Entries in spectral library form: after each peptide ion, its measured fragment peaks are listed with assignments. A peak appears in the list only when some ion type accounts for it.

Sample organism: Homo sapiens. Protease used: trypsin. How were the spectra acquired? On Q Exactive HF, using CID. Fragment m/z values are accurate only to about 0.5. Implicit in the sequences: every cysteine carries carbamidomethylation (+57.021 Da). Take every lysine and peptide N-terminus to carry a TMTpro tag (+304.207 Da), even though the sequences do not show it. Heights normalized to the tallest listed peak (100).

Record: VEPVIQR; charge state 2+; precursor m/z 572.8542
175.2:11 = y1 | 286.1:12 = y2-NH3 | 376.2:10 = a1 | 399.1:8 = y3-NH3 |
404.3:41 = b1 | 505.3:7 = a2 | 533.3:89 = b2 | 534.3:9 = b2 M+1 |
564.0:34 = p-H2O++ | 612.4:100 = y5 | 613.4:23 = y5 M+1 | 630.3:5 = b3 |
729.4:55 = b4 | 741.4:39 = y6 | 742.3:7 = y6 M+1 | 842.5:31 = b5 |
843.4:5 = b5 M+1 | 970.5:27 = b6 | 971.6:11 = b6 M+1
Chance of being right: 99%

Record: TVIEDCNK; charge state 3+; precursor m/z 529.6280
363.4:45 = y3++ | 374.3:26 = b4++ | 420.9:54 = y4++ | 432.0:30 = b5++ |
451.3:100 = y1 | 452.2:15 = y1 M+1 | 485.5:19 = y5++ | 505.4:34 = b2 |
506.5:12 = b2 M+1 | 511.6:53 = b6++ | 523.6:49 = p-H2O+++ | 565.3:90 = y2 |
566.2:27 = y2 M+1 | 618.4:77 = b3 | 619.4:19 = b3 M+1 | 708.3:10 = y3-NH3 |
725.4:9 = y3 | 747.4:67 = b4 | 748.4:22 = b4 M+1 | 862.5:33 = b5 |
863.4:16 = b5 M+1
Chance of being right: 99%

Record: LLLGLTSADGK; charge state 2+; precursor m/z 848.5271
390.3:17 = a1 | 418.3:57 = b1 | 451.2:22 = y1 | 491.3:36 = y2-NH3 |
508.3:100 = y2 | 509.3:13 = y2 M+1 | 531.3:42 = b2 | 623.4:16 = y3 |
644.5:50 = b3 | 694.5:19 = y4 | 701.5:31 = b4 | 781.4:36 = y5 |
786.5:17 = a5 | 814.6:48 = b5 | 815.4:23 = b5 M+1 | 839.5:64 = p-H2O++ |
882.4:44 = y6 | 915.6:24 = b6 | 995.5:18 = y7 | 1052.5:47 = y8 |
1053.6:16 = y8 M+1 | 1165.7:28 = y9 | 1188.7:70 = b9 | 1189.7:22 = b9 M+1 |
1278.8:37 = y10 | 1279.6:17 = y10 M+1
Chance of being right: 99%

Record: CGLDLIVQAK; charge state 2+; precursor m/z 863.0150
451.3:29 = y1 | 452.3:3 = y1 M+1 | 465.3:9 = b1 | 522.4:33 = y2 |
523.3:4 = y2 M+1 | 607.4:7 = a3 | 632.5:6 = y3-H2O | 633.3:14 = y3-NH3 |
634.2:2 = y3-NH3 M+1 | 635.3:14 = b3 | 636.3:2 = b3 M+1 | 650.5:31 = y3 |
651.4:4 = y3 M+1 | 749.5:54 = y4 | 750.4:100 = b4 | 751.4:14 = b4 M+1 |
835.4:6 = a5 | 845.5:14 = b5-H2O | 846.5:3 = b5-H2O M+1 | 854.2:21 = p-H2O++ |
948.5:5 = a6 | 975.6:49 = y6 | 976.5:65 = b6 | 977.5:11 = b6 M+1 |
1047.5:2 = a7 | 1075.6:43 = b7 | 1076.6:11 = b7 M+1 | 1090.6:13 = y7 |
1091.6:3 = y7 M+1 | 1203.7:26 = b8 or y8 | 1260.7:10 = y9 | 1261.8:4 = y9 M+1 |
1274.7:18 = b9 | 1275.7:6 = b9 M+1
Chance of being right: 99%

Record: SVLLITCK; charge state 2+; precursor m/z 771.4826
392.2:27 = b1 | 451.3:34 = y1 | 473.3:9 = b2-H2O | 491.3:31 = b2 |
604.4:51 = b3 | 611.4:34 = y2 | 689.5:9 = a4 | 712.4:100 = y3 |
713.4:16 = y3 M+1 | 717.4:75 = b4 | 718.4:16 = b4 M+1 | 762.5:28 = p-H2O++ |
825.5:58 = y4 | 830.5:73 = b5 | 831.6:15 = b5 M+1 | 931.6:22 = b6 |
938.6:47 = y5 | 939.6:9 = y5 M+1 | 1051.6:45 = y6 | 1052.6:8 = y6 M+1 |
1073.6:8 = b7-H2O | 1091.5:15 = b7 | 1150.7:20 = y7
Chance of being right: 99%

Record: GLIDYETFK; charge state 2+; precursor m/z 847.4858
362.2:11 = b1 | 434.3:10 = y1-NH3 | 447.3:6 = a2 | 451.3:30 = y1 |
475.3:27 = b2 | 560.4:5 = a3 | 588.4:27 = b3 | 598.4:20 = y2 |
682.4:12 = y3-NH3 | 699.4:32 = y3 | 700.4:9 = y3 M+1 | 703.4:100 = b4 |
704.4:13 = b4 M+1 | 810.5:3 = y4-H2O | 828.4:17 = y4 | 838.6:22 = p-H2O++ |
866.5:10 = b5 | 991.5:89 = y5 | 992.5:15 = y5 M+1 | 995.5:31 = b6 |
996.5:7 = b6 M+1 | 1078.5:6 = b7-H2O | 1096.5:13 = b7 | 1097.6:3 = b7 M+1 |
1106.6:37 = y6 | 1107.6:9 = y6 M+1 | 1215.7:4 = a8 | 1219.6:18 = y7 |
1220.6:6 = y7 M+1 | 1225.6:10 = b8-H2O | 1243.6:13 = b8 | 1244.6:4 = b8 M+1 |
1332.7:6 = y8
Chance of being right: 99%